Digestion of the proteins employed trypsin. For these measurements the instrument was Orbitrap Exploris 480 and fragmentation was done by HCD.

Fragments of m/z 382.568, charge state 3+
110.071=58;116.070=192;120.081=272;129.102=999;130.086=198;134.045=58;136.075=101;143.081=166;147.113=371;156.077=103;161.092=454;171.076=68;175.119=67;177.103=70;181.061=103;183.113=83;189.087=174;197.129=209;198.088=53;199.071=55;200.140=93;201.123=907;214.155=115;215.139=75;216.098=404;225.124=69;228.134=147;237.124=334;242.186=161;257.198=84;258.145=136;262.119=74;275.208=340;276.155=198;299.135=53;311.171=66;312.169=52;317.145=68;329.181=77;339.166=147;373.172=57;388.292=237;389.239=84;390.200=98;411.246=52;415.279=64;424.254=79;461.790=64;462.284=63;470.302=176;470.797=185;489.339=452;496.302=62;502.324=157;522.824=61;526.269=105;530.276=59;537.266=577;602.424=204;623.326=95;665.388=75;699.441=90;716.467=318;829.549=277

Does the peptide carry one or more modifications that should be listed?
No modifications to list.

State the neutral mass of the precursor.
The expression (m/z − 1.00728) × 3 evaluates to 1144.682 Da.

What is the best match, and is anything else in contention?
- TSQLNLTLKK [99%]

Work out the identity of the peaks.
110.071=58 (unassigned);116.070=192 (unassigned);120.081=272 (unassigned);129.102=999 (y(1)-H2O);130.086=198 (y(1)-NH3);134.045=58 (unassigned);136.075=101 (unassigned);143.081=166 (unassigned);147.113=371 (y(1));156.077=103 (unassigned);161.092=454 (a(2));171.076=68 (b(2)-H2O);175.119=67 (unassigned);177.103=70 (unassigned);181.061=103 (unassigned);183.113=83 (unassigned);189.087=174 (b(2));197.129=209 (unassigned);198.088=53 (unassigned);199.071=55 (unassigned);200.140=93 (unassigned);201.123=907 (unassigned);214.155=115 (unassigned);215.139=75 (unassigned);216.098=404 (unassigned);225.124=69 (unassigned);228.134=147 (unassigned);237.124=334 (unassigned);242.186=161 (unassigned);257.198=84 (y(2)-H2O);258.145=136 (unassigned);262.119=74 (unassigned);275.208=340 (y(2));276.155=198 (unassigned);299.135=53 (b(3)-H2O);311.171=66 (internal SQL-H2O);312.169=52 (unassigned);317.145=68 (b(3));329.181=77 (internal SQL);339.166=147 (unassigned);373.172=57 (unassigned);388.292=237 (y(3));389.239=84 (unassigned);390.200=98 (unassigned);411.246=52 (unassigned);415.279=64 (y(7)^2);424.254=79 (unassigned);461.790=64 (unassigned);462.284=63 (unassigned);470.302=176 (y(8)-H2O^2);470.797=185 (y(8)-NH3^2);489.339=452 (y(4));496.302=62 (unassigned);502.324=157 (unassigned);522.824=61 (y(9)^2);526.269=105 (unassigned);530.276=59 (unassigned);537.266=577 (unassigned);602.424=204 (y(5));623.326=95 (unassigned);665.388=75 (unassigned);699.441=90 (y(6)-NH3);716.467=318 (y(6));829.549=277 (y(7))

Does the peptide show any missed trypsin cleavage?
1, after K9.